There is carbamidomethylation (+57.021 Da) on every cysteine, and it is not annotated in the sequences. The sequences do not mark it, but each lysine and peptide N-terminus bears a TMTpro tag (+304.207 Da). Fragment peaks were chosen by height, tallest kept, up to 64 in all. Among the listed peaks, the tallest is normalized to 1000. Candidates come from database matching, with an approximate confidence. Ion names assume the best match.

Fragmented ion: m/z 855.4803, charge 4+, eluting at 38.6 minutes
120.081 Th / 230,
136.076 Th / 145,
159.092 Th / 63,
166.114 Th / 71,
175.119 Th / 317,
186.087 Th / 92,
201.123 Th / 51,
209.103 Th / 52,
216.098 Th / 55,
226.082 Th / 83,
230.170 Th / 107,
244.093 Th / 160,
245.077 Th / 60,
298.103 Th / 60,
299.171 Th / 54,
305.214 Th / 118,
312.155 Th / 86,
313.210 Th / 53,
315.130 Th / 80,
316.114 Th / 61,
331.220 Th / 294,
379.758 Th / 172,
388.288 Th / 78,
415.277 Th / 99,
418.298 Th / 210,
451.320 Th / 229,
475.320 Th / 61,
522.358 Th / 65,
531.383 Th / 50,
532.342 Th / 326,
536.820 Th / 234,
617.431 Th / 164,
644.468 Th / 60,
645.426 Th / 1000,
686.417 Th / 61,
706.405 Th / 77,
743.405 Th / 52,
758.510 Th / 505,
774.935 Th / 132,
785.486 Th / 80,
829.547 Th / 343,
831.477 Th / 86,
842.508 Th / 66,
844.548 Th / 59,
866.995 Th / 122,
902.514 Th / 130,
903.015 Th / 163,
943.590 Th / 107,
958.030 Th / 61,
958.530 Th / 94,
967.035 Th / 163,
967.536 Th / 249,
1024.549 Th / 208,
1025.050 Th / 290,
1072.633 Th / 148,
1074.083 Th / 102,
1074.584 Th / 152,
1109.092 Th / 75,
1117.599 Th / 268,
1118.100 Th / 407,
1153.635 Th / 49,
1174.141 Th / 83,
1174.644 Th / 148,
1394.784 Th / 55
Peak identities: y1 +R at 175.12, y2 +R at 331.22, y2++ at 166.11, y13++ at 706.41, y14++ +H at 774.94, y15++ +L at 831.48, y16++ +A at 867.00, y17++ +A at 902.51, y18++ +E at 967.04, y19++ +D at 1024.55, y20++ +V at 1074.08, y21++ +S at 1117.60, y22++ +L at 1174.14, b1 +I at 418.30, b2 +G at 475.32, b3 +G at 532.34, b4 +I at 645.43, b5 +L at 758.51, b6 +A at 829.55, b7 +N at 943.59, b8 +E at 1072.63, y2-H2O at 313.21, y10-NH3 at 1153.64, y13-NH3 at 1394.78, y18-H2O++ at 958.03, y18-NH3++ at 958.53, y21-NH3++ at 1109.09, a4 at 617.43, internal-AN at 186.09, internal-LS at 201.12, internal-HA at 209.10, internal-NE-CO at 216.10, internal-NE-H2O at 226.08, internal-NE at 244.09, internal-DE at 245.08, internal-DEA-H2O at 298.10, internal-LAN at 299.17, internal-ANE at 315.13, internal-DEA at 316.11, cleaved tag at 305.21, y17++ isotope at 903.02, y18++ isotope at 967.54, y19++ isotope at 1025.05, y20++ isotope at 1074.58, y21++ isotope at 1118.10, y22++ isotope at 1174.64
Best candidate: IGGILANELSVDEAALHAAVIAINEAIDRR, confident, 99%
PTMs: only the fixed ones; Formula: C143[13C]7H253N41[15N]2O47; Theoretical neutral mass: 3417.8905 Da; Error: +0.5 ppm; Share of listed intensity explained: 80%; Bonds covered: 19 of 29; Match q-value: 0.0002; Precursor neutral mass: 3417.892 Da; Residues whose order the peaks leave open: A18-D28

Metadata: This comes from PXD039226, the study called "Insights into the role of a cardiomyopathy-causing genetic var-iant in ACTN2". Sample origin: Mus musculus. Recorded for this sample: strain: C57BL/6J; material: embryonic heart ventricle; time: embryonic day 15.5; multiplexed genotypes: wild type and homozygous Actn2 p.Met228Thr (6 each). Peptides were generated by digestion with trypsin. Data were collected on Q Exactive HF.